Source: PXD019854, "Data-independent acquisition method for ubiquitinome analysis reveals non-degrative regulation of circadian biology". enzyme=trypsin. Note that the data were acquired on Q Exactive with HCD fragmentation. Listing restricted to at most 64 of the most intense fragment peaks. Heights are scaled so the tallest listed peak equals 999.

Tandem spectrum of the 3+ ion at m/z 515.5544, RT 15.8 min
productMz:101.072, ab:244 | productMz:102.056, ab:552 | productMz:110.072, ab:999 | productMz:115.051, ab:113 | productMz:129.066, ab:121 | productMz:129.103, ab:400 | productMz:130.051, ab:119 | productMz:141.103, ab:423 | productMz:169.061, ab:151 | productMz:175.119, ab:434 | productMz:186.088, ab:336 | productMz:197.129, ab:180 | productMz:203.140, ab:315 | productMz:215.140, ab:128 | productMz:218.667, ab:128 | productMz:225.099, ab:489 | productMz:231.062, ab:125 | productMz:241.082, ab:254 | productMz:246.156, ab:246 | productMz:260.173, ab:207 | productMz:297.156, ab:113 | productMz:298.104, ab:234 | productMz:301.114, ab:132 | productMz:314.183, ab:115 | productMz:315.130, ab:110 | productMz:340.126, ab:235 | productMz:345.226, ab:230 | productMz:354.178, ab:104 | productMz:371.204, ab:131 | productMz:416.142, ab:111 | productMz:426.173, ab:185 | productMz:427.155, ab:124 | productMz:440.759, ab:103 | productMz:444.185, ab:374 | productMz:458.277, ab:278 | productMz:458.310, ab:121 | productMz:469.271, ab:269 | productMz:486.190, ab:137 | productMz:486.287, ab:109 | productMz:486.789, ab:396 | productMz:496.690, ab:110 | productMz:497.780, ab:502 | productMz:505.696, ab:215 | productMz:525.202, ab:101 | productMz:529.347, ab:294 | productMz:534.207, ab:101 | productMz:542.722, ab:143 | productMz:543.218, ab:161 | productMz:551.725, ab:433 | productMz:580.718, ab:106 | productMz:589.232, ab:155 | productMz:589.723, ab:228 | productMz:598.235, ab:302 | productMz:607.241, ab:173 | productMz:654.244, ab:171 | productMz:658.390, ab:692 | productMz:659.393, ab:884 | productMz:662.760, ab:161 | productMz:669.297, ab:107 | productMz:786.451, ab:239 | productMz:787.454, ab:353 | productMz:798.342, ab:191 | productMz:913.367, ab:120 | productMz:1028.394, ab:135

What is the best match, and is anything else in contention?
{"HSDSK[GG]EDDGQEIA": "99%"}

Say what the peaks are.
y2 (203.14), b2 (225.10), b3 (340.13), b4 (427.16), b5 (669.30), b6 (798.34), b7 (913.37), b8 (1028.39), b10^2+ (607.24), b8-H2O^2+ (505.70), b9-H2O^2+ (534.21), b10-H2O^2+ (598.24), b11-H2O^2+ (662.76), int DGQ (301.11), int GQE (315.13), int DDGQ (416.14), immonium Q (101.07), immonium E (102.06), immonium H (110.07)

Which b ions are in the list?
b2, b3, b4, b5, b6, b7, b8 and b10.